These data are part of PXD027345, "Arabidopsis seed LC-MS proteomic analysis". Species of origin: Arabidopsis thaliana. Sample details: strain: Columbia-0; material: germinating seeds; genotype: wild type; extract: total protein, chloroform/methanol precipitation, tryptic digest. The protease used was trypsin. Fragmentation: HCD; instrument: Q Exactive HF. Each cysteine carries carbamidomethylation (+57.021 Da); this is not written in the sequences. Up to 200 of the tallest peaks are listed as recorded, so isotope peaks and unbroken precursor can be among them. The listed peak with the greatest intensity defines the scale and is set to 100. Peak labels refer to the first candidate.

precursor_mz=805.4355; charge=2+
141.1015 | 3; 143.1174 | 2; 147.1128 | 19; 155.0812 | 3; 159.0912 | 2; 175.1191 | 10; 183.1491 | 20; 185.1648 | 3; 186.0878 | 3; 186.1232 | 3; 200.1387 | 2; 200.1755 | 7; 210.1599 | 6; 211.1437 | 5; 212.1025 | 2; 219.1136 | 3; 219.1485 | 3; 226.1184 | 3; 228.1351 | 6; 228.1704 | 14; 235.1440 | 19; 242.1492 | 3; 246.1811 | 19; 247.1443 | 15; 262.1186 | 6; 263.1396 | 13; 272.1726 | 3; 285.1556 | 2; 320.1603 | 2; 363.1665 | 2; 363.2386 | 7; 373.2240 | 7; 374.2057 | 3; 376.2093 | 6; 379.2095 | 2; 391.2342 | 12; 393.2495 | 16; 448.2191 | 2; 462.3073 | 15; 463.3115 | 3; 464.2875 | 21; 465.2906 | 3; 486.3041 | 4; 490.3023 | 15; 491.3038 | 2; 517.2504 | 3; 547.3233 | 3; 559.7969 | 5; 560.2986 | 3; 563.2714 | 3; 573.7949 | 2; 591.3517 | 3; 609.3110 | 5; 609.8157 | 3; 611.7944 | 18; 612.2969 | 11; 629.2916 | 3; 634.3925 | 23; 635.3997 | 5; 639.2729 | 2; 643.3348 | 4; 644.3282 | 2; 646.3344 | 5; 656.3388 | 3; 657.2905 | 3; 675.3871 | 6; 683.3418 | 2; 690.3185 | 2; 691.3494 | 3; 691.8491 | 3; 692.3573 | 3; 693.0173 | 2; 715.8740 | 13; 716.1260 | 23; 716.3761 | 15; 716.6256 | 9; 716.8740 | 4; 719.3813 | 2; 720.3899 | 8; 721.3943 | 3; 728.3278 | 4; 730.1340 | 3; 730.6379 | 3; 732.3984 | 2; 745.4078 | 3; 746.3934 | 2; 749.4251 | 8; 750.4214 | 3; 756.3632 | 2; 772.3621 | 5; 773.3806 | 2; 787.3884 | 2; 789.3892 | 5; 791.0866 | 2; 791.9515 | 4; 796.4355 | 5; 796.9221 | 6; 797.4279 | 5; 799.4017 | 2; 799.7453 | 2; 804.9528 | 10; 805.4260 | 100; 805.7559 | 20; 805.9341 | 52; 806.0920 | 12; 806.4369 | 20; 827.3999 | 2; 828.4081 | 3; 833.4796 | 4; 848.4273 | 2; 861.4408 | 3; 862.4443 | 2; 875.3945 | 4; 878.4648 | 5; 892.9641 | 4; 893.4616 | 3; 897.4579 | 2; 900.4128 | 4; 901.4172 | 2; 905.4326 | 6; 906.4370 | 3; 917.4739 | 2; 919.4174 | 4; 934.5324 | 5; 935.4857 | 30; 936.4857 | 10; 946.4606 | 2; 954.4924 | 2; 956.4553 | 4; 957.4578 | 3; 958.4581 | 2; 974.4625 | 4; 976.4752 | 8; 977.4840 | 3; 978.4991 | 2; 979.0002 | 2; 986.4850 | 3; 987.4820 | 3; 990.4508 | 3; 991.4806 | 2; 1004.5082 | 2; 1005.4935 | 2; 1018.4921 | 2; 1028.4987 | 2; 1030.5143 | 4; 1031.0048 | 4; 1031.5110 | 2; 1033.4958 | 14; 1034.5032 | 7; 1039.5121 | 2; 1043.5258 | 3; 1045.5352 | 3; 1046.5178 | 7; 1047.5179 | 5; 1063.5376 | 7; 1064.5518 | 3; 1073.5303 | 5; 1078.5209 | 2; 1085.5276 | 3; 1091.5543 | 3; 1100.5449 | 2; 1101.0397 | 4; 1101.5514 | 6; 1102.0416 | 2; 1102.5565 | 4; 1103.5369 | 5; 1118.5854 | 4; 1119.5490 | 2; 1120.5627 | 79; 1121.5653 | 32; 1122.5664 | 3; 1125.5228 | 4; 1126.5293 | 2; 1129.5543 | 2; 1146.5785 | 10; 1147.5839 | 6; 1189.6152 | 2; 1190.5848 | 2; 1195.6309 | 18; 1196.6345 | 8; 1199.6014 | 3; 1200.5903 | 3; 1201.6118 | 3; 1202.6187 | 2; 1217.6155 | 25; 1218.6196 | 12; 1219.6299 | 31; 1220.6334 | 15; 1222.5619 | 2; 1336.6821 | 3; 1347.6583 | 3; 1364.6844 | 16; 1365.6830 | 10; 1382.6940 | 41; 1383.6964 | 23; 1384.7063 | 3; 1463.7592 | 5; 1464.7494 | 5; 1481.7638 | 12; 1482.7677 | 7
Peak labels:
147.1128 y(1) +K
246.1811 y(2) +V
393.2495 y(3) +F
464.2875 y(4) +A
634.3925 y(6) +GI
749.4251 y(7) +D
878.4648 y(8) +E
935.4857 y(9) +G
1063.5376 y(10) +Q
1120.5627 y(11) +G
1219.6299 y(12) +V
1382.6940 y(13) +Y
1481.7638 y(14) +V
228.1704 b(2) +KV
391.2342 b(3) +Y
490.3023 b(4) +V
547.3233 b(5) +G
675.3871 b(6) +Q
732.3984 b(7) +G
861.4408 b(8) +E
976.4752 b(9) +D
1033.4958 b(10) +G
517.2504 b(10)^2
1146.5785 b(11) +I
573.7949 b(11)^2
1217.6155 b(12) +A
609.3110 b(12)^2
1364.6844 b(13) +F
1463.7592 b(14) +V
917.4739 y(9)-H2O
1045.5352 y(10)-H2O
1046.5178 y(10)-NH3
1103.5369 y(11)-NH3
1201.6118 y(12)-H2O
683.3418 y(13)-NH3^2
1464.7494 y(14)-NH3
210.1599 b(2)-H2O
211.1437 b(2)-NH3
373.2240 b(3)-H2O
374.2057 b(3)-NH3
1129.5543 b(11)-NH3
1199.6014 b(12)-H2O
1200.5903 b(12)-NH3
1347.6583 b(13)-NH3
200.1755 a(2)
363.2386 a(3)
462.3073 a(4)
1005.4935 a(10)
1118.5854 a(11)
1189.6152 a(12)
1336.6821 a(13)
796.9221 p-NH3^2
186.0878 int GQ
219.1136 int AF
219.1485 int FV-CO
235.1440 int VY-CO
242.1492 int GIA
247.1443 int FV
263.1396 int VY
285.1556 int VGQ
320.1603 int YVG
448.2191 int YVGQ
463.3115 a(4) 13C
465.2906 y(4) 13C
491.3038 b(4) 13C
609.8157 b(12)^2 13C
635.3997 y(6) 13C
797.4279 p-NH3^2 13C
862.4443 b(8) 13C
936.4857 y(9) 13C
977.4840 b(9) 13C
1034.5032 b(10) 13C
1047.5179 y(10)-NH3 13C
1121.5653 y(11) 13C
1122.5664 y(11) 13C2
1147.5839 b(11) 13C
1202.6187 y(12)-H2O 13C
1218.6196 b(12) 13C
1220.6334 y(12) 13C
1365.6830 b(13) 13C
1383.6964 y(13) 13C
1384.7063 y(13) 13C2
1482.7677 y(14) 13C
Matches: {"KVYVGQGEDGIAFVK": "high"}
Modifications: none; Chemical formula: C74H116N18O22; Theoretical neutral mass: 1608.8512 Da